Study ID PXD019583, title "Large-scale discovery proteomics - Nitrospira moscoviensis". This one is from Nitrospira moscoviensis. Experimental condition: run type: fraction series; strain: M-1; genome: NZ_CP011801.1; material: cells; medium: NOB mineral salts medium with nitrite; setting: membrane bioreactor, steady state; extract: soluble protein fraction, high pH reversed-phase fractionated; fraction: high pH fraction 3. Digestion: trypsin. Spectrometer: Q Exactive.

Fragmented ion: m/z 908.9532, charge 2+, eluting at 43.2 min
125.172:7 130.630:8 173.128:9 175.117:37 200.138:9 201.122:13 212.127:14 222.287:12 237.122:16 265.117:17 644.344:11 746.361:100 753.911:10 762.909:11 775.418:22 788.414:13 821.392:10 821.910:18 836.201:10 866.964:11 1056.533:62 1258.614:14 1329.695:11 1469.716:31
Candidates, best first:
1. TVASEATTPESVGAAAAQR (confidence 90%)
Modifications: none
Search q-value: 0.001
Protein: Lipoprotein (NITMOv2_0841, A0A0K2G8H7)
Taxon: Nitrospira moscoviensis
Order not shown by the fragments: T1-V2, A3-A6, P9-V12, G13-Q18
Explained peaks:
| m/z | ion |
|---|---|
| 175.117 | y1 |
| 644.344 | y7 |
| 1056.533 | y11 |
| 1258.614 | y13 |
| 201.122 | b2 |
| 173.128 | a2 |